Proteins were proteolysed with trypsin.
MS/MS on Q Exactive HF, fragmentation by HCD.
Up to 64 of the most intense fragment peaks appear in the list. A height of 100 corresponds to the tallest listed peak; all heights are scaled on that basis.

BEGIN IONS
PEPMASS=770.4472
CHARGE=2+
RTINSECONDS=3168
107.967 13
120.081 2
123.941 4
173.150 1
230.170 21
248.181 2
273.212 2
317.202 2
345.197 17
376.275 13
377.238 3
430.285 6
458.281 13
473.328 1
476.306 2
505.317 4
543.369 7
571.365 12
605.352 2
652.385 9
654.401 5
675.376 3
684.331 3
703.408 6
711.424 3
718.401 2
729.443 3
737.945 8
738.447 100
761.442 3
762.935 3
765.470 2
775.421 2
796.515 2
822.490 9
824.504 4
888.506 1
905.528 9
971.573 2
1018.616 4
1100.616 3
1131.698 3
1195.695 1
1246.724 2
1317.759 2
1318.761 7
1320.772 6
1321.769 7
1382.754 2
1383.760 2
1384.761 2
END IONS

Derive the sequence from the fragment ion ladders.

Precursor m/z = 770.4472, charge = 2+, neutral mass = 1538.880 Da.

We read the y series from the C-terminus, starting from water plus a proton (19.018):
y1 376.275: +357.257 = K(+229.16)
y2 505.317: +129.042 = E
y3 652.385: +147.068 = F
y4 765.470: +113.085 = L/I
y5 822.490: +57.020 = G
y? 1195.695: +373.205 = a gap, not read here
From: last y ion; to: whole peptide (MH+); difference: 344.19 = D with the terminal +229.16

b fragments, read from the N-terminus, starting with one proton (1.007):
b1 345.197: +344.190 = D with the terminal +229.16
b2 458.281: +113.084 = L/I
b3 571.365: +113.084 = L/I
b4 718.401: +147.036 = M(+15.99)
b5 775.421: +57.020 = G
b6 888.506: +113.085 = L/I
From the last b ion to the whole peptide (MH+, less water): 633.37 = a gap, not read here

The match is the peptide (+229.16)-DLLM(+15.99)GIFEK(+229.16). Its calculated mass is 1538.878 Da. The steps do not tell L from I, so the letters chosen there are not shown by the ladders.

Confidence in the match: very strong, 99%
Peak labels: Imm-F (120.081), whole tag (230.170), a1 (317.202), b1 (345.197), y1 (376.275), a2 (430.285), b2 (458.281), y2 (505.317), a3 (543.369), b3 (571.365), y3 (652.385), b4-CH4SO (654.401), b5-CH4SO (711.424), b4 (718.401), p-CH4SO(2+) (738.447), p-H2O(2+) (761.442), y4 (765.470), b5 (775.421), y5 (822.490), b6-CH4SO (824.504), b6 (888.506), y6-CH4SO (905.528), b7-CH4SO (971.573), y7-CH4SO (1018.616), b8-CH4SO (1100.616), y8-CH4SO (1131.698), y8 (1195.695)